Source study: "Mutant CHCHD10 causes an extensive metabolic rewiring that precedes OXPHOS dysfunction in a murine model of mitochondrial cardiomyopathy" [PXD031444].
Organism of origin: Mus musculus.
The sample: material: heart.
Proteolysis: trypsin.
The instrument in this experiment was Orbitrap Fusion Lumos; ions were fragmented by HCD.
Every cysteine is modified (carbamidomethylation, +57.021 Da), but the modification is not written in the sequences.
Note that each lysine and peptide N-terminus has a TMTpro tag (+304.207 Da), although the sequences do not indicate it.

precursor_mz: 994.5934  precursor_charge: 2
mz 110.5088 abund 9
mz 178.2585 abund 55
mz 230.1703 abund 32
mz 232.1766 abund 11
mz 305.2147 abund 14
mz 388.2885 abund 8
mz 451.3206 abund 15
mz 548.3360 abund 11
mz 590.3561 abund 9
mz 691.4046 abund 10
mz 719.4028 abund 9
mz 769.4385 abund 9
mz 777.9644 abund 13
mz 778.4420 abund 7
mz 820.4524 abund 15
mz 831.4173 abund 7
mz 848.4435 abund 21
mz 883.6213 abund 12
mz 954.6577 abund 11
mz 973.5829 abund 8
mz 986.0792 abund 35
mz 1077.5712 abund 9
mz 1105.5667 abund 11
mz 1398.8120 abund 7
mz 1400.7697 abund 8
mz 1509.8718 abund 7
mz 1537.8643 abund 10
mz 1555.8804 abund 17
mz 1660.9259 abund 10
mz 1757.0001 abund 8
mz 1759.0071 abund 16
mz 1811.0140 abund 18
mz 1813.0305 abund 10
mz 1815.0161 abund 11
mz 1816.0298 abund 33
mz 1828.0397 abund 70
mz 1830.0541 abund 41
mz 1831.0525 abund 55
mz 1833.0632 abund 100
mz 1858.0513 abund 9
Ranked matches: {"EREEWAKK": "very high, 99%"}
Modified residues: only the fixed ones; Precursor mass error: +2.5 ppm; Matched intensity: 29%; Cleavages seen: 7 of 7; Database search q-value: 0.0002; Taxon: Mus musculus; Neutral mass: 1987.172 Da
Peak annotations:
986.0792 precursor-NH3^2+
848.4435 b4
451.3206 y1
820.4524 a4
305.2147 tag ion
777.9644 y7^2+
883.6213 y2
1105.5667 b6
954.6577 y3
691.4046 a3
1537.8643 b7
769.4385 b7^2+
719.4028 b3
1077.5712 a6
590.3561 b2
1398.8120 y6
1509.8718 a7
831.4173 b4-NH3